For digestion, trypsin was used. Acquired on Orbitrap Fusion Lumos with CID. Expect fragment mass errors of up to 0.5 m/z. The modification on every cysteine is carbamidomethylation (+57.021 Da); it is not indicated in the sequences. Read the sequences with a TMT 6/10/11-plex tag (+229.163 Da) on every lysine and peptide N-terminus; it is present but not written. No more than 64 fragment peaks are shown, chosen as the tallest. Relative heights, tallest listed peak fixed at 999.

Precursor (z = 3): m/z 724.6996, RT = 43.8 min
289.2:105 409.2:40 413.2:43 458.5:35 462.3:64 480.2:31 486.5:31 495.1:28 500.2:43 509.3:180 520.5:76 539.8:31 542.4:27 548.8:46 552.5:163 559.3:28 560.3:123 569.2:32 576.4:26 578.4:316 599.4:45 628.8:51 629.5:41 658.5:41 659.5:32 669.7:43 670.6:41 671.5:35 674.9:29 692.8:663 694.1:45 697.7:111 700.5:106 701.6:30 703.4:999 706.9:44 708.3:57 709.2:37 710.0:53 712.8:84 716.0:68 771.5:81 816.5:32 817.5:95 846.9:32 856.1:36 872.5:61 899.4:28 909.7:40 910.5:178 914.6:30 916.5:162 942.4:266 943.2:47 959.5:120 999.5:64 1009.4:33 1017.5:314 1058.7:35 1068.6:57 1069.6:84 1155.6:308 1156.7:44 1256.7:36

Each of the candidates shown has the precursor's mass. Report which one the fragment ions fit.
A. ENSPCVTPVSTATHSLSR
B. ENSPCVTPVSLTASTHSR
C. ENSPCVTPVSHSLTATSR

A - ENSPCVTPVSTATHSLSR. A count of matched b and y ions gives 19 for A, 15 for B and 13 for C.

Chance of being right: 0.99
Matched peaks: y4 at 462.3; y9^2+ at 480.2; b7^2+ at 509.3; b3-H2O at 542.4; b3 at 560.3; y11^2+ at 578.4; y5 at 599.4; y12^2+ at 628.8; y6 at 700.5; y7 at 771.5; b5 at 817.5; b14^2+ at 856.1; y8 at 872.5; b6 at 916.5; y9-NH3 at 942.4; y9 at 959.5; b7 at 1017.5; y10 at 1058.7; y11 at 1155.6; y11 isotope at 1156.7; y12 at 1256.7